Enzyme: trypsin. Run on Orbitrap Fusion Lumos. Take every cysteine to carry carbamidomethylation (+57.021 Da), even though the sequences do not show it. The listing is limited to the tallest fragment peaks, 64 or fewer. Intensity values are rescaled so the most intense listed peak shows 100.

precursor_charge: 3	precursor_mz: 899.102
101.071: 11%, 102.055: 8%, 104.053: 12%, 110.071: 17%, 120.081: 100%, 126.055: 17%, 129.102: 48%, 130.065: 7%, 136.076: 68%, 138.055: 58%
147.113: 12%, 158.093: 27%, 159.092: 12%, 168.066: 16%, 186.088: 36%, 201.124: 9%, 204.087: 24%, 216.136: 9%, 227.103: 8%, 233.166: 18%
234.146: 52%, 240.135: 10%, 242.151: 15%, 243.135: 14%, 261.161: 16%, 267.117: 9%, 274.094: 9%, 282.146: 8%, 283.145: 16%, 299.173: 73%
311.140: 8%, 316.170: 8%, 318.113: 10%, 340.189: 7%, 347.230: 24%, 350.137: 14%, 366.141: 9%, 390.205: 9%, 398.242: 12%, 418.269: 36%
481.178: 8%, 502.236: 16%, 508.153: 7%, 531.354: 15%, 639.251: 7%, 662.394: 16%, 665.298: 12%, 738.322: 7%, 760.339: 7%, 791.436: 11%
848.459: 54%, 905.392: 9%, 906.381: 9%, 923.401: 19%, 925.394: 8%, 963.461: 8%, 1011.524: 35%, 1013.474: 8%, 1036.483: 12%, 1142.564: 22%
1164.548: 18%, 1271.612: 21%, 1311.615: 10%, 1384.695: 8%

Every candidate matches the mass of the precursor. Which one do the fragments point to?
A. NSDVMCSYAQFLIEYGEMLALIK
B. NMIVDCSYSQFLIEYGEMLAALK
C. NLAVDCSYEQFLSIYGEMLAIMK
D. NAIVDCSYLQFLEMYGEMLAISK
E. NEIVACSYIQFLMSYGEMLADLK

Selected: D, NAIVDCSYLQFLEMYGEMLAISK. Matched b and y ions: 1 for A, 1 for B, 5 for C, 20 for D and 1 for E.

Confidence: firm
Marked peaks:
immonium F: 120.081
b3: 299.173
immonium Y: 136.076
y8: 848.459
y2: 234.146
y1-H2O: 129.102
b2: 186.088
y4: 418.269
y9: 1011.524
a2: 158.093
y3: 347.230
y10: 1142.564
y11: 1271.612
b8: 923.401
b10: 1164.548
internal FL-CO: 233.166
internal FL: 261.161
y6: 662.394
internal LQ: 242.151
y5: 531.354
internal LE: 243.135
internal YGE: 350.137
y1: 147.113
immonium M: 104.053
b4: 398.242
b9: 1036.483
immonium Q: 101.071
y7: 791.436
internal GEM: 318.113
b11: 1311.615
b8-NH3: 906.381
b8-H2O: 905.392
y4-NH3(2+): 201.124
y2-H2O: 216.136
internal FLE: 390.205
immonium E: 102.055
internal EMYG: 481.178
internal MLA: 316.170
y12: 1384.695
b3-NH3: 282.146
b7: 760.339